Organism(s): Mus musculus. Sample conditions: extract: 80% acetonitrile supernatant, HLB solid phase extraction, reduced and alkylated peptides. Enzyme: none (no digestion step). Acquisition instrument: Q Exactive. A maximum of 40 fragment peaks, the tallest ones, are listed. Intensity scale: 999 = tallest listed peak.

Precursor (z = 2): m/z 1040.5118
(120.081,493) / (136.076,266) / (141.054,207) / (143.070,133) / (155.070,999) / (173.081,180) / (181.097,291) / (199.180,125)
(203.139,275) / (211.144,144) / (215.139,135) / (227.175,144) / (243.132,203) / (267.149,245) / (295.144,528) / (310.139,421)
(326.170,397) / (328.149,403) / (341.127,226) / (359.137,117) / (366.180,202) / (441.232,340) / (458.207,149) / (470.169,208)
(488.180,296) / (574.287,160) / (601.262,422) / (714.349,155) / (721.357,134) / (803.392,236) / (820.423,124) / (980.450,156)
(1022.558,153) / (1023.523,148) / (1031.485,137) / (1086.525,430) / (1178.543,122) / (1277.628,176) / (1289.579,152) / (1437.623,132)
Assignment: FFYPLDFTFVC[+57.0215]PTEIIA
Estimated confidence: 90%
Other contenders: nothing close
Modifications: carbamidomethylation on C11
Elemental formula: C103H142N18O26S
Precursor mass error: +1.3 ppm
Matched intensity: 51%
Cleavages seen: 6 of 16
Observed mass: 2079.009 Da
Order not fixed by the main ion series: P4-T8, C11-I15, I16-A17
Peak assignments: 120.08: imm. F | 136.08: imm. Y | 203.14: y2+ | 267.15: a2+ | 295.14: b2+ | 310.14: internal-PTE-H2O | 326.17: internal-PLD | 328.15: internal-PTE | 341.13: internal-C[+57.0215]PT-H2O | 359.14: internal-C[+57.0215]PT | 441.23: internal-PTEI | 458.21: b3+ | 488.18: internal-C[+57.0215]PTE | 574.29: internal-PLDFT | 721.36: internal-PLDFTF | 803.39: y7+ | 1031.49: b8+ | 1178.54: b9+ | 1277.63: b10+